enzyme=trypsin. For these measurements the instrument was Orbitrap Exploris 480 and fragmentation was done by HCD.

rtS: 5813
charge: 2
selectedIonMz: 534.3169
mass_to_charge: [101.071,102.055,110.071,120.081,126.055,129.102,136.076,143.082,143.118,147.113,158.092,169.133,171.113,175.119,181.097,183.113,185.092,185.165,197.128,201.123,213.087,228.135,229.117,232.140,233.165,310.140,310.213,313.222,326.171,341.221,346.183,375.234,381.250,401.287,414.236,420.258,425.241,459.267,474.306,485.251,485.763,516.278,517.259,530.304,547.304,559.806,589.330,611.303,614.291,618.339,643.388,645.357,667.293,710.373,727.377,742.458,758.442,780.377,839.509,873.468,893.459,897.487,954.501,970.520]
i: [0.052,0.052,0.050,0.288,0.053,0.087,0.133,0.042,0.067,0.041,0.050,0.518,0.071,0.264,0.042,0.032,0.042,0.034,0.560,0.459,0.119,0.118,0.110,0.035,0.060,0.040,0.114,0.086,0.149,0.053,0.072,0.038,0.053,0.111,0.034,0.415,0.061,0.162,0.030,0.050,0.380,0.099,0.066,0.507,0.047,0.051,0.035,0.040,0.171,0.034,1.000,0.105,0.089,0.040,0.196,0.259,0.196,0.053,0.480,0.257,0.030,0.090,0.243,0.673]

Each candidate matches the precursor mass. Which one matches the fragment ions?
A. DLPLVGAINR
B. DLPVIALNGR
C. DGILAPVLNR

Option: B; peptide: DLPVIALNGR.

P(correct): 0.99
Peak labels: 175.119 [y1+] | 232.140 [y2+] | 346.183 [y3+] | 459.267 [y4+] | 530.304 [y5+] | 643.388 [y6+] | 742.458 [y7+] | 839.509 [y8+] | 420.258 [y8++] | 229.117 [b2+] | 326.171 [b3+] | 425.241 [b4+] | 158.092 [y1-NH3+] | 201.123 [a2+] | 169.133 [internal-PV-CO] | 197.128 [internal-PV] | 310.213 [internal-LPV] | 381.250 [internal-PVIA]
Looks chimeric with: LGGLIEFYR, charge 2, m/z 534.29; its peaks: 171.113 [b2+] | 228.135 [b3+] | 485.251 [y3+] | 614.291 [y4+] | 727.377 [y5+] | 897.487 [y7+] | 954.501 [y8+]